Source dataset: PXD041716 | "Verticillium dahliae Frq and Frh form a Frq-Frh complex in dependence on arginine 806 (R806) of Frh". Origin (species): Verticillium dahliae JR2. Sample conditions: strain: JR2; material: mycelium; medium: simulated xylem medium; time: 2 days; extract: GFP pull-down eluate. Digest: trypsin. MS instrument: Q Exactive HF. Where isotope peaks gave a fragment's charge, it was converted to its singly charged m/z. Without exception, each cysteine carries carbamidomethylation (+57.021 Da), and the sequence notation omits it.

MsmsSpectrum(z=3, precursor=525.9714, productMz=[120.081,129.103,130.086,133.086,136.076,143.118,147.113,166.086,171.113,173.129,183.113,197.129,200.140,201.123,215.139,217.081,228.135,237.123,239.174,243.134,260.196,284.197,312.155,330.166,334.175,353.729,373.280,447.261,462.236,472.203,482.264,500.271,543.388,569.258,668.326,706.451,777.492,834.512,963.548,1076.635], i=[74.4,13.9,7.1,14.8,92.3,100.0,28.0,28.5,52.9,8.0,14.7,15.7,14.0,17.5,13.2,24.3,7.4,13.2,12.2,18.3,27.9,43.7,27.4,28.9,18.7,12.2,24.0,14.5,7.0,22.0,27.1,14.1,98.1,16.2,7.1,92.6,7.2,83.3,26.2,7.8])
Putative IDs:
- AVISELEGAYGLLIK, very high
Modified residues: none | Chemical formula: C73H122N16O22 | Bond coverage: 11 of 14 | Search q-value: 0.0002 | Protein: glutamine--fructose-6-phosphate transaminase (isomerizing) (BJF96_g2145, A0A2J8DGY3) | Position in protein: 166-180 | Precursor neutral mass: 1574.892 Da | Residues whose order the peaks leave open: A1-V2, S4-E5, G11-L12
Annotation: y1-H2O 129.103 | y1-NH3 130.086 | immonium Y 136.076 | a2 143.118 | y1 147.113 | b2 171.113 | internal-IS-CO 173.129 | internal-IS-H2O 183.113 | internal-IS 201.123 | internal-EL-CO 215.139 | internal-SE 217.081 | internal-EL 243.134 | y2 260.196 | b3 284.197 | internal-ISE-H2O 312.155 | internal-ISE 330.166 | internal-YGL 334.175 | y6²⁺ 353.729 | y3 373.280 | internal-YGLL 447.261 | b5-H2O 482.264 | b5 500.271 | y5 543.388 | y6 706.451 | y7 777.492 | y8 834.512 | y9 963.548 | y10 1076.635